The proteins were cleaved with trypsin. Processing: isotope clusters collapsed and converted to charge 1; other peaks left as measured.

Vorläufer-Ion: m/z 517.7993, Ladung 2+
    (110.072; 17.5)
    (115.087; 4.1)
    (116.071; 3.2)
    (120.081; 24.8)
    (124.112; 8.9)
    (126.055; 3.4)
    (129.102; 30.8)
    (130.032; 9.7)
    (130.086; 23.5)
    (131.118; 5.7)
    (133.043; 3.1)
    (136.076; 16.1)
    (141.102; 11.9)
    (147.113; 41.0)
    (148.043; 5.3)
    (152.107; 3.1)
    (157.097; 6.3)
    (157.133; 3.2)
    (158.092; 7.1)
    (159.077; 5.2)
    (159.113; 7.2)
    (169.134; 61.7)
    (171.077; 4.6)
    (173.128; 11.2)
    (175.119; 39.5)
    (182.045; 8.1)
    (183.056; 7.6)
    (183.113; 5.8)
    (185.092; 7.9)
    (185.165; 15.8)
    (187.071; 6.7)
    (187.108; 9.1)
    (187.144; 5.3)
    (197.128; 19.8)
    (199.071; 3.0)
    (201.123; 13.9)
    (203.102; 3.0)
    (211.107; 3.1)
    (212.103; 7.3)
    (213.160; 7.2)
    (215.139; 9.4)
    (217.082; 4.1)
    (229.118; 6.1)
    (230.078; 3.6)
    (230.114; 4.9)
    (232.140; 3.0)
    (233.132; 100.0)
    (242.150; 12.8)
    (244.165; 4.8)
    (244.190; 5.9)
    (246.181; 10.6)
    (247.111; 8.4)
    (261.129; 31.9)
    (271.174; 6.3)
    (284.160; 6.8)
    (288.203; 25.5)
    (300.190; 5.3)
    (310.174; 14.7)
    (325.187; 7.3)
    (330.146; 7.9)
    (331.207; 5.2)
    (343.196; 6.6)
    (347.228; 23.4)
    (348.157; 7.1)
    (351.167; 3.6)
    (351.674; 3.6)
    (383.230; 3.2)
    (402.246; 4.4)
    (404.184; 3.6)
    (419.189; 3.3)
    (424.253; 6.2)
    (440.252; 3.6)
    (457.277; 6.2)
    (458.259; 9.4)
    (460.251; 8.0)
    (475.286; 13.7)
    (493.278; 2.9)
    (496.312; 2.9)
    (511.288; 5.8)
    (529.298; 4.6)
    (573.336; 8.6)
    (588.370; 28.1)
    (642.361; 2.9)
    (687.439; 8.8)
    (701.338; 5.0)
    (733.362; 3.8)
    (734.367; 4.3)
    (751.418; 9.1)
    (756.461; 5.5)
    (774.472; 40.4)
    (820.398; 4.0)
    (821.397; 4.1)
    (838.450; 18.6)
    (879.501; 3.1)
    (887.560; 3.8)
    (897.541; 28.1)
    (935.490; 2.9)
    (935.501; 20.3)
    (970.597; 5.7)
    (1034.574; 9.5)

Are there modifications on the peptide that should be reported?
Yes, namely oxidation on M1.

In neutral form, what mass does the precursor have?
1033.584 Da, the result of (m/z minus 1.00728) times 2.

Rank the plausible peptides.
M(+15.99)LSVLQTVK (0.99)

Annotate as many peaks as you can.
m/z 233.132: a2+
m/z 147.113: y1+
m/z 774.472: y7+
m/z 261.129: b2+
m/z 129.102: y1-H2O+
m/z 588.370: y5+
m/z 130.086: y1-NH3+
m/z 347.228: y3+
m/z 197.128: b2-CH4SO+
m/z 475.286: y4+
m/z 246.181: y2+
m/z 458.259: y4-NH3+
m/z 687.439: y6+
m/z 330.146: b3-H2O+
m/z 325.187: internal-LQT-H2O
m/z 348.157: b3+
m/z 284.160: b3-CH4SO+
m/z 343.196: internal-LQT
m/z 457.277: y4-H2O+
m/z 756.461: y7-H2O+
m/z 300.190: internal-LSV
m/z 887.560: y8+
m/z 383.230: b4-CH4SO+
m/z 496.312: b5-CH4SO+

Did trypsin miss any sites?
The peptide contains none.